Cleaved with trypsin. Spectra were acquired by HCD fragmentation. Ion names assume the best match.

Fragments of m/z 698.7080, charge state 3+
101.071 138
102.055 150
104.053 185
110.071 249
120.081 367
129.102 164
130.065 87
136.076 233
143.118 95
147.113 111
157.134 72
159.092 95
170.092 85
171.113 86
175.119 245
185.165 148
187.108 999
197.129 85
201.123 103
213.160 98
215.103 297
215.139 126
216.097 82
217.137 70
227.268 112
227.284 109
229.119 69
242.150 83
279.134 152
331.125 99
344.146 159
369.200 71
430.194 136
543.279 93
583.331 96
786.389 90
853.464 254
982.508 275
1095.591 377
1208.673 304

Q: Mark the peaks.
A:
175.119  y1
369.200  y3
583.331  y5
853.464  y8
982.508  y9
1095.591  y10
1208.673  y11
215.103  b2
344.146  b3
187.108  a2
143.118  int(LG-CO)
171.113  int(LG)
185.165  int(VI-CO)
197.129  int(TL-H2O)
201.123  int(VT)
213.160  int(VI)
215.139  int(TL)
216.097  int(TN)
229.119  int(VE)
331.125  int(DTN)
430.194  int(DTNV)
102.055  immonium E
110.071  immonium H

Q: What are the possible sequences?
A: DVEIDTNVIIEGNVTLGHR
Probability: 90%

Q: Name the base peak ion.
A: At m/z 187.108: a2, corresponding to the first 2 residues (DV), charge 1+, minus CO.

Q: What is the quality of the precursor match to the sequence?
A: A theoretical m/z of 698.6990 puts the error at +12.8 ppm.

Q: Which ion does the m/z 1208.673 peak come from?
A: m/z 1208.673 is labelled y11, which refers to the last 11 residues (IIEGNVTLGHR), charge 1+.

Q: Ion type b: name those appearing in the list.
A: b2 and b3.